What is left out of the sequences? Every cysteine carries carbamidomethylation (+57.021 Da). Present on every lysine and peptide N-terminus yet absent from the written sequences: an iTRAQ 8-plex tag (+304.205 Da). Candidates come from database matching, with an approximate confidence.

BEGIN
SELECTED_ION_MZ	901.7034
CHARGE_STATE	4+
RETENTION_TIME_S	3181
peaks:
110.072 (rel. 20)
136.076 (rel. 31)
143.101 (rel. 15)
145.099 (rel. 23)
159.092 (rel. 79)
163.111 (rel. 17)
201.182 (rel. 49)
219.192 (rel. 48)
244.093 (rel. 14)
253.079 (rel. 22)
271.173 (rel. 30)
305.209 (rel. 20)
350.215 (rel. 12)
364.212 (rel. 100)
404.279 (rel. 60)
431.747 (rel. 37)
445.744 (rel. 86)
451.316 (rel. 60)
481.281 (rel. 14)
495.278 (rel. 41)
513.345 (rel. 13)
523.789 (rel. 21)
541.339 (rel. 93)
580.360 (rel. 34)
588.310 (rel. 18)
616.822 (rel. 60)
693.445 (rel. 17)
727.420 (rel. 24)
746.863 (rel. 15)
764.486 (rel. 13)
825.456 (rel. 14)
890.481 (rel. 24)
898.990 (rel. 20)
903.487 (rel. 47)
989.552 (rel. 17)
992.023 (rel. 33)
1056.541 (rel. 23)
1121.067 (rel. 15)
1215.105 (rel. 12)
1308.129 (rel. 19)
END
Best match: VHWYVGEGMEEGEFTEAREDLAALEK
Certainty: firm, 99%
Runners-up: none found
PTMs: only the fixed ones
Elemental formula: C146[13C]14H243N39[15N]2O51S
Theoretical neutral mass: 3602.7813 Da
Error: +0.9 ppm
Share of listed intensity explained: 77%
Bonds covered: 17 of 25
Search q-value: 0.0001
Measured neutral mass: 3602.784 Da
Ion assignments:
- immonium H, 110.072
- immonium Y, 136.076
- immonium W, 159.092
- int(GEG), 244.093
- b2^2, 271.173
- b3^2, 364.212
- b1, 404.279
- b4^2, 445.744
- y1, 451.316
- b5^2, 495.278
- a2, 513.345
- b6^2, 523.789
- b2, 541.339
- y2, 580.360
- b7^2, 588.310
- b8^2, 616.822
- y3, 693.445
- b3, 727.420
- b10^2, 746.863
- y4, 764.486
- y12^2, 825.456
- b4, 890.481
- y13^2, 898.990
- b5, 989.552
- y15^2, 992.023
- y16^2, 1056.541
- y17^2, 1121.067
- y19^2, 1215.105
- y21^2, 1308.129

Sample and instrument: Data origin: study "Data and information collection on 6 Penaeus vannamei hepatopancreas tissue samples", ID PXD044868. This sample is of Penaeus vannamei origin. Conditions of this sample: material: hepatopancreas; treatment: white spot syndrome virus infection; time: 12 h post infection. Enzyme: trypsin. Acquisition was done on Q Exactive HF.